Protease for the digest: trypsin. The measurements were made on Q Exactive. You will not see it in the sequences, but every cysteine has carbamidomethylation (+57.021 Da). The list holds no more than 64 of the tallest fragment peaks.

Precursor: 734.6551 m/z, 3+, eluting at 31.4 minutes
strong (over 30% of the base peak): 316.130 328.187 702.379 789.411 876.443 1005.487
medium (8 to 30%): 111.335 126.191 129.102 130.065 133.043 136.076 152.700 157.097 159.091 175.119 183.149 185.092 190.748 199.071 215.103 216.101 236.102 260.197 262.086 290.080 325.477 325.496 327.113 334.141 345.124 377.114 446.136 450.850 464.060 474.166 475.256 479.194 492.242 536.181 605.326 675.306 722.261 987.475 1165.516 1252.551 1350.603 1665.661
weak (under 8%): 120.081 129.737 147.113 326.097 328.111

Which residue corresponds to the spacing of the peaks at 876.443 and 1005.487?
The observed gap, 129.044, agrees with the residue mass of glutamate (E), 129.043.

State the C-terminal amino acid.
The residue is arginine (R).

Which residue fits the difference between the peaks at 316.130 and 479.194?
The spacing of 163.064 matches tyrosine (Y), whose residue mass is 163.063.

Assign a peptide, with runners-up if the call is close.
WEYCTIPSCESSPLSTER - near certain

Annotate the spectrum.
133.04 immonium C(cam), 136.08 immonium Y, 157.10 int PS-CO, 159.09 immonium W, 175.12 y1, 185.09 int PS, 262.09 int CT, 290.08 int CE, 316.13 b2, 327.11 int PSC-H2O, 345.12 int PSC, 377.11 int SCE, 474.17 int PSCE, 479.19 b3, 492.24 y4, 605.33 y5, 675.31 y12^2, 702.38 y6, 722.26 b5-H2O, 789.41 y7, 876.44 y8, 987.48 y9-H2O, 1005.49 y9, 1165.52 y10, 1252.55 y11

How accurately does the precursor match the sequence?
The expected m/z is 734.6541, making the error +1.3 ppm.

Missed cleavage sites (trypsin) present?
Zero.

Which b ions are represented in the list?
b2 and b3.

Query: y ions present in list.
y1, y4, y5, y6, y7, y8, y9, y10, y11 and y12.